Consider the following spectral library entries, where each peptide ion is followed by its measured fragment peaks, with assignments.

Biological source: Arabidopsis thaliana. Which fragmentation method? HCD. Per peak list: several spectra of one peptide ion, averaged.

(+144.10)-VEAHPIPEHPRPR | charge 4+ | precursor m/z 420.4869
110.071	100	immonium H
145.109	13	intact tag
157.108	5	y1-H2O
175.119	12	y1
183.149	48	int(PI-CO)
199.108	9	int(PE-CO)
211.144	4	int(PI)
212.139	5	?
216.183	5	a1
227.102	4	int(PE)
244.178	9	b1
249.098	6	int(EH-H2O)
254.161	10	y2-H2O
255.145	5	y2-NH3
263.167	8	y4++
267.109	5	int(EH)
272.172	14	y2
277.164	21	?
291.161	6	b4++
295.103	4	?
323.182	11	y5-NH3++
331.696	31	y5++
364.161	8	int(PEH)
369.224	10	?
373.221	22	b2
382.233	4	?
396.216	4	?
416.263	4	a3
436.230	5	?
444.258	44	b3
444.571	19	?
465.293	9	?
483.303	7	?
508.299	29	y4-NH3
525.325	20	y4
553.322	10	a4
581.316	9	b4
645.359	6	y5-NH3
662.384	5	y5
732.379	7	?
Posterior probability: 0.99

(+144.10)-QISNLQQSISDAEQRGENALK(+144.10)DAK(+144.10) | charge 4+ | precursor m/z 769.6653
101.069	18	immonium Q
110.070	8	?
129.064	8	?
136.074	9	?
145.106	36	intact tag
163.116	11	?
200.135	7	?
202.079	15	int(SN)
214.153	8	int(LQ-CO)
242.145	9	int(LQ)
273.164	53	b1
291.211	33	y1
315.161	8	int(ISN)
362.247	100	y2
375.235	4	y4++
386.246	28	b2
444.585	20	?
455.268	15	b3-H2O
473.275	12	b3
477.273	15	y3
506.620	6	y11+++
569.311	12	b4-H2O
570.293	8	b4-NH3
587.317	94	b4
672.405	6	a5
700.400	37	b5
749.468	13	y4
859.463	21	y13++
960.492	13	y15++
1060.550	9	y17++
1116.060	9	y18-NH3++
Posterior probability: 0.99